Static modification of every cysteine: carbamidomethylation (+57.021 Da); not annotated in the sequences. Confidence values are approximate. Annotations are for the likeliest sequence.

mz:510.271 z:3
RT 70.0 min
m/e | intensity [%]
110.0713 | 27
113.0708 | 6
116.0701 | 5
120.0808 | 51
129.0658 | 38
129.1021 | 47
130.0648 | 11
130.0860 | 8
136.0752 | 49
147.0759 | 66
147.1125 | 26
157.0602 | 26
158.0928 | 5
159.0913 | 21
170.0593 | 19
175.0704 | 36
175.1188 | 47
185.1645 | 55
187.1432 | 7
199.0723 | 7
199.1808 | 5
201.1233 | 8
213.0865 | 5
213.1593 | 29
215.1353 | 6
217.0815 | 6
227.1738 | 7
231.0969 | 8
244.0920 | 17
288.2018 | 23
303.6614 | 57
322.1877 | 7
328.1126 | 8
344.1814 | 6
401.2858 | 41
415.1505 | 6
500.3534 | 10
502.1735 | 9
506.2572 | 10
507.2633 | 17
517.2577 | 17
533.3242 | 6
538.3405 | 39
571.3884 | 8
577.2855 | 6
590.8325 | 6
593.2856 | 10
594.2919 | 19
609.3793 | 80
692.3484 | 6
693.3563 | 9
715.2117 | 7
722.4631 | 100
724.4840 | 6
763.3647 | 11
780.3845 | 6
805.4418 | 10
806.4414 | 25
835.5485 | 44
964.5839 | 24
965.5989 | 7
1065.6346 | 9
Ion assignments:
110.0713 H immonium
147.0759 a2
157.0602 b2-H2O
158.0928 y1-NH3
175.0704 b2
175.1188 y1
199.0723 DT-H2O internal
199.1808 IL-CO internal
213.0865 TE-H2O internal
217.0815 DT internal
227.1738 IL internal
231.0969 TE internal
244.0920 b3-H2O
288.2018 y2
322.1877 LAH internal
344.1814 TEI internal
401.2858 y3
533.3242 y9++
538.3405 y4
590.8325 y10++
609.3793 y5
722.4631 y6
835.5485 y7
964.5839 y8
1065.6346 y9
Plausible peptides: {"SSSSDTEILAHLIR": "near certain"}
Chemical formula: C64H109N19O24 | Theoretical neutral mass: 1527.7893 Da | Protein: Amidophosphoribosyltransferase (purF, A0AAX1K2K2) | Location: 134-147 | Cleavage: one end was not made by the enzyme | Order not fixed by the main ion series: none

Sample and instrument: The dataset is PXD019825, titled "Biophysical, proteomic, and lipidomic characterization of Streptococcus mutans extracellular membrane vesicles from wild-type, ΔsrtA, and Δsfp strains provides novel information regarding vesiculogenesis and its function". The biological source of the sample is Streptococcus mutans serotype C. Sample conditions: material: cytoplasmic membrane; medium: Terleckyj defined medium; genotype: wild type. The protease used was trypsin. The mass spectrometer used for acquisition was Q Exactive HF.